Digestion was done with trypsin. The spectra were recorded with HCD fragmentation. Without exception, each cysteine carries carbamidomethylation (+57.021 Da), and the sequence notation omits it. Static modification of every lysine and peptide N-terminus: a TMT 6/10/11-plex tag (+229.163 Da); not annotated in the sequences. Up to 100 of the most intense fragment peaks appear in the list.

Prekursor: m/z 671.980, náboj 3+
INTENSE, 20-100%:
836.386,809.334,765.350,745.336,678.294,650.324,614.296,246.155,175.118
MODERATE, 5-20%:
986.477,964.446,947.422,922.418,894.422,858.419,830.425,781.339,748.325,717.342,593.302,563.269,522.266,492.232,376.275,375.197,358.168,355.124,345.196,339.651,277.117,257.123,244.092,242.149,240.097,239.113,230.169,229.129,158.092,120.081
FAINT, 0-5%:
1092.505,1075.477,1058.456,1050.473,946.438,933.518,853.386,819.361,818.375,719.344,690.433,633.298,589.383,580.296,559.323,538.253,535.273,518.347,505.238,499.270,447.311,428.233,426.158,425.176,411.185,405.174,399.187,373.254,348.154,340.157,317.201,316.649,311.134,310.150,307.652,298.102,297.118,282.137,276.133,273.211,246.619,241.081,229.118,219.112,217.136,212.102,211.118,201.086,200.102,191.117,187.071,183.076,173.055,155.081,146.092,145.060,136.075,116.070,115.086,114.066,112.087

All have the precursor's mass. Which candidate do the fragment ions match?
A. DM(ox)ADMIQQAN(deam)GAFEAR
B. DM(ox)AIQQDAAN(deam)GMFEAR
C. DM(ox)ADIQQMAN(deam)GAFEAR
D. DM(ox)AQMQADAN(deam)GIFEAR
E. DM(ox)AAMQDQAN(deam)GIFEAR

A, DM(ox)ADMIQQAN(deam)GAFEAR. In terms of matched b and y ions, the counts are 17 for A, 7 for B, 12 for C, 7 for D and 8 for E.

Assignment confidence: 0.99
Fragment annotation: 175.118: y1+, 246.155: y2+, 375.197: y3+, 522.266: y4+, 593.302: y5+, 650.324: y6+, 765.350: y7+, 836.386: y8+, 964.446: y9+, 1092.505: y10+, 345.196: b1+, 492.232: b2+, 563.269: b3+, 678.294: b4+, 809.334: b5+, 922.418: b6+, 1050.473: b7+, 158.092: y1-NH3+, 229.129: y2-NH3+, 358.168: y3-NH3+, 505.238: y4-NH3+, 633.298: y6-NH3+, 748.325: y7-NH3+, 818.375: y8-H2O+, 819.361: y8-NH3+, 946.438: y9-H2O+, 947.422: y9-NH3+, 1075.477: y10-NH3+, 428.233: b2-CH4SO+, 499.270: b3-CH4SO+, 614.296: b4-CH4SO+, 745.336: b5-CH4SO+, 858.419: b6-CH4SO+, 986.477: b7-CH4SO+, 317.201: a1+, 535.273: a3+, 781.339: a5+, 894.422: a6+, 145.060: int N(deam)G-CO, 173.055: int N(deam)G, 183.076: int EA-H2O, 187.071: int AD, 191.117: int AF-CO, 200.102: int QA, 201.086: int EA, 219.112: int AF, 242.149: int IQ, 244.092: int AN(deam)G, 257.123: int QQ, 276.133: int GAF, 277.117: int FE, 348.154: int AFE, 405.174: int GAFE, 112.087: imm. R-NH3, 120.081: imm. F, 230.169: cleaved tag